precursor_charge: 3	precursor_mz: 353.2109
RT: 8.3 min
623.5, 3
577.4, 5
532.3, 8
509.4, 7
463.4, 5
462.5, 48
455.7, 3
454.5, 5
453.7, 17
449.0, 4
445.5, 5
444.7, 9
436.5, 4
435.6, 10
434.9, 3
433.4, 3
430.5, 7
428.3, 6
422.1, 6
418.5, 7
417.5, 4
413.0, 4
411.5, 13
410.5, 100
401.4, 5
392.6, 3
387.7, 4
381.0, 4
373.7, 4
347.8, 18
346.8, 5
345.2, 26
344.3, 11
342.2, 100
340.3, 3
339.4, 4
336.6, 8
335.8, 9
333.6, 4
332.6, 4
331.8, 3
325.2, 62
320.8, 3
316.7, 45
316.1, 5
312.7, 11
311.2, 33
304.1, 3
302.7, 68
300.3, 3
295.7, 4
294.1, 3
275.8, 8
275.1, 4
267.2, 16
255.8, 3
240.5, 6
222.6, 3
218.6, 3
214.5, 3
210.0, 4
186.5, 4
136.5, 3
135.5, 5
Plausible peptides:
* K[Label:13C(6)]YHNVGLSK[Label:13C(6)] (95%)
PTMs: a heavy SILAC label on K1 and a heavy SILAC label on K9 | Matched intensity: 34% | Bonds covered: 4 of 8 | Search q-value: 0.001 | Species: Homo sapiens
Matched peaks:
623.5, 3 [y6]
577.4, 5 [?]
532.3, 8 [?]
509.4, 7 [?]
463.4, 5 [?]
462.5, 48 [y8^2]
455.7, 3 [?]
454.5, 5 [?]
453.7, 17 [b8^2 or y8-18^2]
449.0, 4 [?]
445.5, 5 [?]
444.7, 9 [b8-18^2]
436.5, 4 [?]
435.6, 10 [b3]
434.9, 3 [?]
433.4, 3 [?]
430.5, 7 [?]
428.3, 6 [?]
422.1, 6 [?]
418.5, 7 [?]
417.5, 4 [?]
413.0, 4 [?]
411.5, 13 [y4 M+1]
410.5, 100 [y4]
401.4, 5 [?]
392.6, 3 [?]
387.7, 4 [?]
381.0, 4 [?]
373.7, 4 [?]
347.8, 18 [?]
346.8, 5 [?]
345.2, 26 [?]
344.3, 11 [?]
342.2, 100 [?]
340.3, 3 [?]
339.4, 4 [?]
336.6, 8 [?]
335.8, 9 [?]
333.6, 4 [?]
332.6, 4 [?]
331.8, 3 [?]
325.2, 62 [b5^2]
320.8, 3 [?]
316.7, 45 [?]
316.1, 5 [?]
312.7, 11 [?]
311.2, 33 [?]
304.1, 3 [?]
302.7, 68 [?]
300.3, 3 [?]
295.7, 4 [?]
294.1, 3 [?]
275.8, 8 [?]
275.1, 4 [?]
267.2, 16 [?]
255.8, 3 [?]
240.5, 6 [y2]
222.6, 3 [?]
218.6, 3 [?]
214.5, 3 [?]
210.0, 4 [?]
186.5, 4 [?]
136.5, 3 [?]
135.5, 5 [?]

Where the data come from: The sample originates from Homo sapiens. Digestion: trypsin. Instrument used: LTQ Orbitrap Velos. Fragmentation used: CID. The fragment scans are low resolution (about ±0.5 m/z).